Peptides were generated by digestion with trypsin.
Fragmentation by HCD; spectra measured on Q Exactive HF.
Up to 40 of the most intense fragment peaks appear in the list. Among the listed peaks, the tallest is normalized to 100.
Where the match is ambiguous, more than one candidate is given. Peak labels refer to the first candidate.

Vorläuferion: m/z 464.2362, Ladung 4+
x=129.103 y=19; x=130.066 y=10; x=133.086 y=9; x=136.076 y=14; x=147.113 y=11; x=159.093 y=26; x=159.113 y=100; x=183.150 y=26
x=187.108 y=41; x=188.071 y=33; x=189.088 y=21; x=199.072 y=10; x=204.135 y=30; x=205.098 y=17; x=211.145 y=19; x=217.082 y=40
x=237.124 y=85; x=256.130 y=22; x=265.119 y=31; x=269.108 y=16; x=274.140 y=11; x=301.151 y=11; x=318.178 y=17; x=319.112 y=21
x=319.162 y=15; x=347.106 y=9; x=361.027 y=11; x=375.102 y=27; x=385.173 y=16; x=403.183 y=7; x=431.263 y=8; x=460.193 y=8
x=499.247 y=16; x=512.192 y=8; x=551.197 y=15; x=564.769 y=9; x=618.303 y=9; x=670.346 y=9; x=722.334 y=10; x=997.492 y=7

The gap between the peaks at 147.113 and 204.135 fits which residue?
The residue mass of glycine (G) is 57.021, which matches the gap of 57.022.

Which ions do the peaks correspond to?
y1 +K: 147.11
y2 +G: 204.14
y3 +N: 318.18
y4 +L: 431.26
y8: 997.49
y8^2+: 499.25
y9^2+ +M: 564.77
b2 +SV: 187.11
b3 +S: 274.14
b4 +E: 403.18
y1-H2O: 129.10
y3-NH3: 301.15
b3-H2O: 256.13
b4-H2O: 385.17
a2: 159.11
int. LP-CO: 183.15
int. SE-CO: 189.09
int. SE-H2O: 199.07
int. LP: 211.15
int. SE: 217.08
int. MH: 269.11
int. MHQD: 512.19
int. PIMHQD: 722.33
Imm-W: 159.09

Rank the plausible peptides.
SVSELPIMHQDWLNGK
Estimated confidence: 99%

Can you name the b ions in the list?
b2, b3 and b4.

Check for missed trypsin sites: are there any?
Zero missed sites.